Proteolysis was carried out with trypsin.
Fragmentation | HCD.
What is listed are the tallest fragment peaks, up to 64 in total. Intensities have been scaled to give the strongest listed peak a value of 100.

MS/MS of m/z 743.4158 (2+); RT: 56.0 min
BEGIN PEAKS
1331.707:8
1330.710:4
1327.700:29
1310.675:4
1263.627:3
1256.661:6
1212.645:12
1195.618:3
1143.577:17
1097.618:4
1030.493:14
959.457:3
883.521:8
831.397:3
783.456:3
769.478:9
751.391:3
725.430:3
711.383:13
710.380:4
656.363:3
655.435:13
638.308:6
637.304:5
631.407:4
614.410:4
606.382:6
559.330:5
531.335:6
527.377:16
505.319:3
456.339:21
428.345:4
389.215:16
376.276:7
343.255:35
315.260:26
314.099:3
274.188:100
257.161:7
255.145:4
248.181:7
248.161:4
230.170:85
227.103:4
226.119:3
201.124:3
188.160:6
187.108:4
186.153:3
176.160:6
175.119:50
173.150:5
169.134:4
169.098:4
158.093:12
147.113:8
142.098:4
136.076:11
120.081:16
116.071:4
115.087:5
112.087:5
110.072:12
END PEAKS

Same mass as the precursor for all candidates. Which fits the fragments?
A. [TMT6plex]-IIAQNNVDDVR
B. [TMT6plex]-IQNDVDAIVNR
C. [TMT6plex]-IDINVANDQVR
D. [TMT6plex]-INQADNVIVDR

Candidate A.

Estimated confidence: high
Fragment ions: 274.188 (y2+), 230.170 (intact tag), 175.119 (y1+), 343.255 (b1+), 315.260 (a1+), 456.339 (b2+), 1143.577 (y10+), 527.377 (b3+), 389.215 (y3+), 1030.493 (y9+), 655.435 (b4+), 1212.645 (b9+), 158.093 (y1-NH3+), 769.478 (b5+), 883.521 (b6+), 257.161 (y2-NH3+), 112.087 (R-NH3 immonium), 1097.618 (b8+), 428.345 (a2+), 1195.618 (b9-NH3+), 959.457 (y8+), 831.397 (y7+)